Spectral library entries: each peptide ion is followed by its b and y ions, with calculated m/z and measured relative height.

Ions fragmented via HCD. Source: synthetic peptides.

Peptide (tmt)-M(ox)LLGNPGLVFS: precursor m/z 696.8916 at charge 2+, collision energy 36
[
* 253.118 [10] (y2)
* 377.206 [3] (b1)
* 465.271 [3] (y4)
* 490.290 [8] (b2)
* 603.374 [17] (b3)
* 619.345 [2] (y6)
* 660.395 [10] (b4)
* 774.438 [100] (b5)
* 871.491 [1] (b6)
* 928.512 [63] (b7)
* 1041.596 [18] (b8)
* 1140.665 [3] (b9)
]

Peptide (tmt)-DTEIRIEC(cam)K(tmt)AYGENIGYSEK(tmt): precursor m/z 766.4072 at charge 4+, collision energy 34
[
* 253.163 [8] (y2²⁺)
* 345.197 [43] (b1)
* 376.276 [96] (y1)
* 378.210 [3] (y4²⁺)
* 422.740 [15] (b5²⁺)
* 446.245 [11] (b2)
* 505.318 [43] (y2)
* 535.301 [4] (b9³⁺)
* 543.803 [11] (b7²⁺)
* 558.980 [4] (b10³⁺)
* 575.287 [58] (b3)
* 592.350 [100] (y3)
* 613.334 [7] (b11³⁺)
* 632.341 [7] (b12³⁺)
* 675.356 [36] (b13³⁺)
* 688.371 [11] (b4)
* 713.370 [86] (b14³⁺)
* 751.065 [14] (b15³⁺)
* 755.414 [40] (y4)
* 770.072 [28] (b16³⁺)
* 802.448 [7] (b9²⁺)
* 812.435 [96] (y5)
* 824.426 [7] (b17³⁺)
* 830.114 [11] (y17³⁺)
* 837.966 [3] (b10²⁺)
* 844.473 [3] (b5)
* 853.437 [7] (b18³⁺)
* 906.811 [3] (y19³⁺)
* 919.498 [4] (b11²⁺)
* 925.519 [8] (y6)
* 948.008 [4] (b12²⁺)
* 1012.530 [8] (b13²⁺)
* 1039.562 [10] (y7)
* 1053.532 [4] (y14²⁺)
* 1069.551 [26] (b14²⁺)
* 1154.604 [6] (b16²⁺)
* 1225.626 [4] (y9)
]

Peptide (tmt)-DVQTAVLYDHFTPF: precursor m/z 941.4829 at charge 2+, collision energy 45
[
* 166.086 [2] (y1)
* 263.139 [21] (y2)
* 345.197 [55] (b1)
* 444.266 [34] (b2)
* 572.324 [49] (b3)
* 648.314 [1] (y5)
* 673.372 [57] (b4)
* 686.359 [2] (b10²⁺)
* 744.409 [100] (b5)
* 843.477 [59] (b6)
* 956.561 [18] (b7)
* 1119.625 [2] (b8)
* 1234.652 [9] (b9)
]

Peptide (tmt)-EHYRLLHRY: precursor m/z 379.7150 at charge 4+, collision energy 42
[
* 182.081 [11] (y1)
* 238.124 [8] (y3²⁺)
* 248.639 [8] (b2²⁺)
* 272.484 [7] (b4³⁺)
* 338.182 [29] (y2)
* 359.213 [100] (b1)
* 408.222 [32] (b4²⁺)
* 429.259 [33] (y6²⁺)
* 464.764 [4] (b5²⁺)
* 475.241 [44] (y3)
* 496.272 [59] (b2)
* 510.791 [7] (y7²⁺)
* 588.325 [20] (y4)
* 659.335 [14] (b3)
* 701.409 [18] (y5)
]

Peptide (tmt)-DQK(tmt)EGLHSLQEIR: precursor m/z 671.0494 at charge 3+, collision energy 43
[
* 175.119 [98] (y1)
* 288.203 [100] (y2)
* 345.197 [63] (b1)
* 415.760 [9] (b3²⁺)
* 417.246 [8] (y3)
* 441.743 [2] (y7²⁺)
* 473.256 [17] (b2)
* 480.282 [25] (b4²⁺)
* 508.792 [51] (b5²⁺)
* 545.304 [12] (y4)
* 565.335 [65] (b6²⁺)
* 591.317 [3] (y10²⁺)
* 633.864 [26] (b7²⁺)
* 658.388 [14] (y5)
* 677.380 [17] (b8²⁺)
* 733.922 [3] (b9²⁺)
* 745.420 [30] (y6)
* 769.946 [2] (y11²⁺)
* 797.951 [4] (b10²⁺)
* 830.514 [2] (b3)
* 833.976 [5] (y12²⁺)
* 862.473 [5] (b11²⁺)
* 882.479 [18] (y7)
* 919.015 [4] (b12²⁺)
* 959.556 [3] (b4)
* 995.563 [2] (y8)
* 1016.578 [5] (b5)
* 1052.585 [16] (y9)
* 1129.662 [4] (b6)
* 1181.627 [6] (y10)
]

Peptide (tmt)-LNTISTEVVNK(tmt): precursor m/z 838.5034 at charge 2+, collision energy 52
[
* 343.254 [90] (b1)
* 376.276 [25] (y1)
* 457.297 [100] (b2)
* 490.319 [13] (y2)
* 558.345 [48] (b3)
* 589.387 [5] (y3)
* 671.429 [14] (b4)
* 688.456 [1] (y4)
* 758.461 [10] (b5)
* 859.509 [2] (b6)
* 988.551 [2] (b7)
]

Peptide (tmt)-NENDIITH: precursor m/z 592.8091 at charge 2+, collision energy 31
[
* 156.077 [75] (y1)
* 257.124 [53] (y2)
* 344.213 [4] (b1)
* 370.208 [7] (y3)
* 473.256 [4] (b2)
* 483.293 [3] (y4)
* 587.299 [3] (b3)
* 702.326 [100] (b4)
* 815.410 [92] (b5)
* 928.494 [72] (b6)
* 1029.541 [39] (b7)
]

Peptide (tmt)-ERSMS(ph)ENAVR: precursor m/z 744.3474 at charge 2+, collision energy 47
[
* 175.119 [100] (y1)
* 274.187 [9] (y2)
* 345.224 [8] (y3)
* 359.213 [16] (b1)
* 459.267 [28] (y4)
* 515.314 [7] (b2)
* 588.310 [3] (y5)
]

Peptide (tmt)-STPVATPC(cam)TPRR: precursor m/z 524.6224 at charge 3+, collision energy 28
[
* 175.119 [43] (y1)
* 214.640 [8] (y3²⁺)
* 265.164 [5] (y4²⁺)
* 317.202 [9] (b1)
* 345.179 [1] (y5²⁺)
* 393.706 [93] (y6²⁺)
* 418.250 [62] (b2)
* 428.273 [13] (y3)
* 444.229 [22] (y7²⁺)
* 479.748 [8] (y8²⁺)
* 529.320 [7] (y4)
* 577.809 [30] (y10²⁺)
* 614.371 [82] (b4)
* 628.332 [9] (y11²⁺)
* 685.408 [100] (b5)
* 689.351 [12] (y5)
* 699.374 [29] (b11²⁺)
* 786.404 [73] (y6)
* 887.452 [6] (y7)
* 958.489 [7] (y8)
* 1043.539 [2] (b8)
* 1057.557 [1] (y9)
* 1144.587 [1] (b9)
* 1241.640 [1] (b10)
]

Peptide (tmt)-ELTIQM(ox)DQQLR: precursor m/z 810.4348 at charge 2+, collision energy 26
[
* 175.119 [23] (y1)
* 288.203 [4] (y2)
* 359.213 [40] (b1)
* 472.297 [26] (b2)
* 544.320 [100] (y4)
* 573.345 [23] (b3)
* 659.347 [7] (y5)
* 686.429 [25] (b4)
* 806.383 [6] (y6)
* 814.487 [22] (b5)
* 934.441 [14] (y7)
* 961.523 [6] (b6)
* 1047.525 [8] (y8)
* 1076.550 [41] (b7)
* 1148.573 [17] (y9)
* 1204.608 [7] (b8)
* 1261.657 [20] (y10)
* 1332.667 [6] (b9)
* 1445.751 [10] (b10)
]

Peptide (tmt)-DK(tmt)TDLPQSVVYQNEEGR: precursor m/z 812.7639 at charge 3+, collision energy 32
[
* 175.119 [4] (y1)
* 232.140 [5] (y2)
* 345.197 [4] (b1)
* 361.183 [3] (y3)
* 459.768 [100] (b4²⁺)
* 516.310 [23] (b5²⁺)
* 564.837 [9] (b6²⁺)
* 604.269 [4] (y5)
* 628.866 [22] (b7²⁺)
* 672.382 [20] (b8²⁺)
* 703.339 [5] (y12²⁺)
* 721.916 [15] (b9²⁺)
* 732.327 [5] (y6)
* 771.451 [23] (b10²⁺)
* 852.982 [5] (b11²⁺)
* 895.390 [22] (y7)
* 918.530 [11] (b4)
* 974.033 [3] (b13²⁺)
* 994.459 [15] (y8)
* 1031.614 [10] (b5)
* 1093.527 [7] (y9)
* 1180.559 [10] (y10)
* 1405.671 [7] (y12)
* 1518.755 [4] (y13)
]